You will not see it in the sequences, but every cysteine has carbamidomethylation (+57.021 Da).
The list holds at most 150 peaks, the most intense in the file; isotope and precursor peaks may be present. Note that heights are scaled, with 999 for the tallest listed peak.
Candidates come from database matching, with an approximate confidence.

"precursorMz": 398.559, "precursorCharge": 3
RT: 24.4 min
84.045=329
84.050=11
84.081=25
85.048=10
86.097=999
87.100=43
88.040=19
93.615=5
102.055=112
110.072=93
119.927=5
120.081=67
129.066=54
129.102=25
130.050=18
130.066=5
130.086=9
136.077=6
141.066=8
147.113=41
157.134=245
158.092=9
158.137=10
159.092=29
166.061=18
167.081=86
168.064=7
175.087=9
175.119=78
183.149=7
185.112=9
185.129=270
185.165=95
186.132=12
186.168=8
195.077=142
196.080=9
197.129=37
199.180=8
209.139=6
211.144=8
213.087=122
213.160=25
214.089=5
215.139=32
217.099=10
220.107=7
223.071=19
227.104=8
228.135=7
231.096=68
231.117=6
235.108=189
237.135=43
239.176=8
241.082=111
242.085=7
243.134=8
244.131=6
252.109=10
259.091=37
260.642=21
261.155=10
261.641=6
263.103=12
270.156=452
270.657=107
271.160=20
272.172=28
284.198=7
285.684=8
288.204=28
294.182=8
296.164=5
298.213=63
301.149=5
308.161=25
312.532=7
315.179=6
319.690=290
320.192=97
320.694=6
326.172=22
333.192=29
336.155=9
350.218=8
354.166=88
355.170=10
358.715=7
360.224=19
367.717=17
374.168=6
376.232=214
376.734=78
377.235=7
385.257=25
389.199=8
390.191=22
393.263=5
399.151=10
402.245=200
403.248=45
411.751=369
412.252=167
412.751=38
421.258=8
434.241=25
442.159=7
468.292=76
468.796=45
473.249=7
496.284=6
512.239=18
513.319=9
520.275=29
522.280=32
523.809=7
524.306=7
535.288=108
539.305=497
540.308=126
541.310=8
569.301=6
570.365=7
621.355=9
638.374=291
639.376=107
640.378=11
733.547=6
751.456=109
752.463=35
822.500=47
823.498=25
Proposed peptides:
- EELALVHNLR, 99%
PTMs: none | Chemical formula: C52H88N16O16 | Monoisotopic mass: 1192.6564 Da | Backbone bonds with an ion: 8 of 9 | Protein match: Small ribosomal subunit protein mS29 (DAP3, P51398) | Protein's organism: Homo sapiens | Measured neutral mass: 1192.655 Da
Labelled peaks:
immonium E-H2O	84.045
immonium E-H2O 13C	85.048
immonium L/I	86.097
immonium L/I 13C	87.100
a1	102.055
immonium H	110.072
internal LA-CO	157.134
y1-NH3	158.092
internal LA-CO 13C	158.137
y1	175.119
internal LA	185.129
internal LV-CO	185.165
internal LA 13C	186.132
internal LV-CO 13C	186.168
internal VH-CO	209.139
internal LV	213.160
internal EL-CO	215.139
internal NL	228.135
a2	231.096
internal VH	237.135
b2-H2O	241.082
b2-H2O 13C	242.085
internal EL	243.134
internal HN	252.109
b2	259.091
y4-NH3^2	261.641
y4^2	270.156
y4^2 13C	270.657
y4^2 13C2	271.160
internal ALV	284.198
y2	288.204
internal LAL	298.213
y8^3	312.532
y5^2	319.690
y5^2 13C	320.192
y5^2 13C2	320.694
internal LVH	350.218
b3-H2O	354.166
b3-H2O 13C	355.170
y6-NH3^2	367.717
y6^2	376.232
y6^2 13C	376.734
y6^2 13C2	377.235
y3	402.245
y3 13C	403.248
y7^2	411.751
y7^2 13C	412.252
y7^2 13C2	412.751
internal ALVH	421.258
y8^2	468.292
y8^2 13C	468.796
y4-NH3	522.280
y9-H2O^2	523.809
y9-H2O^2 13C	524.306
y4	539.305
y4 13C	540.308
y4 13C2	541.310
y5	638.374
y5 13C	639.376
y5 13C2	640.378
y6	751.456
y6 13C	752.463
y7	822.500
y7 13C	823.498

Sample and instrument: The sample was obtained from Homo sapiens. Conditions of this sample: run type: fraction series; strain: Hep3B; material: cells; health: hepatocellular carcinoma; method: Q Exactive, data-dependent LC-MS/MS; fraction: fraction 3. The fragments were produced by HCD.